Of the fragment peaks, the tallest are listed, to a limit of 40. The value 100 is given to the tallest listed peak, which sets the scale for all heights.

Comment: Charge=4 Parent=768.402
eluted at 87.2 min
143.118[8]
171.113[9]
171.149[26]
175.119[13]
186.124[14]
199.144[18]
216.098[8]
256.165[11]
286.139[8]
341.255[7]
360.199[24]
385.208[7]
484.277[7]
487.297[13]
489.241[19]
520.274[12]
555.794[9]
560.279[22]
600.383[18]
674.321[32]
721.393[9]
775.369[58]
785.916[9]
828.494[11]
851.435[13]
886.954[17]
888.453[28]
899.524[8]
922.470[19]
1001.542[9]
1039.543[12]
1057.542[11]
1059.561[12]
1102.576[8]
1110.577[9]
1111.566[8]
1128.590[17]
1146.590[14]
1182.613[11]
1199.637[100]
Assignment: VVGIDLGTTNSAVAAMEGGKPTIITNAEGQR - 0.99
Mods: none
Matched intensity: 83%
Cleavages seen: 19 of 30
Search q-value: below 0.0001
Organism: Cajanus cajan
Residues the ladder does not order: I4-D5, L6-A12, G18-K20, G29-Q30
Peak labels:
int(GI-CO)	143.118
int(GI)	171.113
a(2)	171.149
y(1)	175.119
int(GK)	186.124
b(2)	199.144
int(TN)	216.098
b(3)	256.165
int(GID)	286.139
y(3)	360.199
int(VGID)	385.208
b(5)	484.277
y(4)	489.241
y(5)	560.279
y(6)	674.321
y(14) 2+	721.393
y(7)	775.369
y(15) 2+	785.916
y(16) 2+	851.435
y(17) 2+	886.954
y(8)	888.453
y(18) 2+	922.470
y(9)	1001.542
b(11)-H2O	1039.543
y(10)	1102.576
b(12)-H2O	1110.577
b(12)-NH3	1111.566
b(12)	1128.590
y(11)-NH3	1182.613
y(11)	1199.637

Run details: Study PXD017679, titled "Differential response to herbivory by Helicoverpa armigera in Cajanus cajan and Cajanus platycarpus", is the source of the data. The analysed material came from Cajanus cajan. Digestion of the proteins employed trypsin. MS instrument: Q Exactive HF.